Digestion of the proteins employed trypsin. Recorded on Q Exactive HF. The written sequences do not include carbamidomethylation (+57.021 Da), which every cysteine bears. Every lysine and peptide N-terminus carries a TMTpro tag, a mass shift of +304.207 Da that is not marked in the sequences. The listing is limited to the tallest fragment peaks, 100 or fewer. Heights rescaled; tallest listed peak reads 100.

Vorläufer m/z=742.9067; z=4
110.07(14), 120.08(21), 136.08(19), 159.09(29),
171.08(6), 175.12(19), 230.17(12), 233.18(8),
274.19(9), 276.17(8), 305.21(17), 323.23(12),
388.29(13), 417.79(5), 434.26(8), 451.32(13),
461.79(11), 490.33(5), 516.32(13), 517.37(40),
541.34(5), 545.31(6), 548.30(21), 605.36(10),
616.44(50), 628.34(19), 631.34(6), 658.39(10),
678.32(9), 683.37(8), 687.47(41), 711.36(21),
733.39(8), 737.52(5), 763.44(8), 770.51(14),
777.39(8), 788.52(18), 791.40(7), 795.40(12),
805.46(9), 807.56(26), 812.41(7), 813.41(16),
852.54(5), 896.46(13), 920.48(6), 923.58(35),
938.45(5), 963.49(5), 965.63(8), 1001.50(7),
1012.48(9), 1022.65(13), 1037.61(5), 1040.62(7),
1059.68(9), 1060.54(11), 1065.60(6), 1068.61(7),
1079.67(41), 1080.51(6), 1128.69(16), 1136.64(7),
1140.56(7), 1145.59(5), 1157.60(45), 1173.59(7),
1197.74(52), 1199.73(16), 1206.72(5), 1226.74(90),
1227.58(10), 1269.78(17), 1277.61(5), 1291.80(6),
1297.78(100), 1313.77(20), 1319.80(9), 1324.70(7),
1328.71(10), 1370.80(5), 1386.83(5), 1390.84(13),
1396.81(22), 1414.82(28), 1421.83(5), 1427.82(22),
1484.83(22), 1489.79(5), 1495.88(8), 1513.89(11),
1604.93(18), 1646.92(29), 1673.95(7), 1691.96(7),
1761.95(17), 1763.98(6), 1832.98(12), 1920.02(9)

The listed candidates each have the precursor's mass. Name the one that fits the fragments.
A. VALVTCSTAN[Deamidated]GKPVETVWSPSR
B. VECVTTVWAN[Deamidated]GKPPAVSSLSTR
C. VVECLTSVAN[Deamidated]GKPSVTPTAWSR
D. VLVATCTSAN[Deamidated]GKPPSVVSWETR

D. The matched b and y ions number 9 for A, 2 for B, 1 for C and 16 for D.

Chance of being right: 98%
Fragment ions: [(159.09, "imm(W)"), (175.12, "y1"), (276.17, "y2"), (305.21, "intact tag"), (517.37, "b2"), (605.36, "int(N[Deamidated]GK)"), (616.44, "b3"), (678.32, "y5"), (687.47, "b4"), (770.51, "b5-18"), (777.39, "y6"), (788.52, "b5"), (963.49, "y8"), (1060.54, "y9"), (1136.64, "b8"), (1157.60, "y10"), (1646.92, "y12"), (1761.95, "y13"), (1832.98, "y14"), (1920.02, "y15")]